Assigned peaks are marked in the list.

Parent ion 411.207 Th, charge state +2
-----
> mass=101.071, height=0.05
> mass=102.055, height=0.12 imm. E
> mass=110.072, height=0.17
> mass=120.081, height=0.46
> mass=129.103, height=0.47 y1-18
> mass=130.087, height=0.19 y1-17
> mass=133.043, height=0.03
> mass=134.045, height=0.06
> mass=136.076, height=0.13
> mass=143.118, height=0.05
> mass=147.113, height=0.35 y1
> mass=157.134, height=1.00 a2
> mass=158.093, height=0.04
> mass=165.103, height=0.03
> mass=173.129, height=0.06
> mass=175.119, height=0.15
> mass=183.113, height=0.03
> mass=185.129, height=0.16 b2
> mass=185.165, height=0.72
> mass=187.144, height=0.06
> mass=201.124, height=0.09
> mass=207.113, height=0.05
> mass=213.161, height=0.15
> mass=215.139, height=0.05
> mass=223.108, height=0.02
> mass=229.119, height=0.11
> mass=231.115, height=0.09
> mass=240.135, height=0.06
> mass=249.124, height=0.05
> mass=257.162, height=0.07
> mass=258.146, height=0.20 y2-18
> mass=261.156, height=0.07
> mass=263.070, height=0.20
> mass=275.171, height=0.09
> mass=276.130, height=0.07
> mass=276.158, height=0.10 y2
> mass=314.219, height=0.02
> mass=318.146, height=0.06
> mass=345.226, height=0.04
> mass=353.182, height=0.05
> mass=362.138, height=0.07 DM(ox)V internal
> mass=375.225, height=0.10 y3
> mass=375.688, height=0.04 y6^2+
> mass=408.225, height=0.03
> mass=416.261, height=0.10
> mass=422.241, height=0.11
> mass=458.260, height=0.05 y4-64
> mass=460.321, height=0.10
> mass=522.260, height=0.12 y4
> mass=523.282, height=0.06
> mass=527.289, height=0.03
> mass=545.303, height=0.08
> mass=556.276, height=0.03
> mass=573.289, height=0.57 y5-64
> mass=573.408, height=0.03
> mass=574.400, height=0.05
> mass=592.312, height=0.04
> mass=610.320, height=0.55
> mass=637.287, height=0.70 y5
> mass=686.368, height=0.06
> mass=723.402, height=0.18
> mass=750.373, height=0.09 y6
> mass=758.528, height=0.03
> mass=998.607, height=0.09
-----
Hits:
1. ALDM(ox)VEK [almost certain, 99%]
Mods: oxidation on M4
Formula: C34H60N8O13S
Calculated monoisotopic mass: 820.4001 Da
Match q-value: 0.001
Protein: Sodium stibogluconate resistance protein (Tb07.27E10.660, Q57ZF5)
Measured neutral mass: 820.399 Da
Order not shown by the fragments: none

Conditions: Sample organism: Trypanosoma brucei. Experimental condition: material: cells; time: bloodstream form. The proteins underwent trypsin digestion. Note that the instrument was Q Exactive. Fragment m/z values are singly charged equivalents where a charge could be assigned, and as recorded otherwise.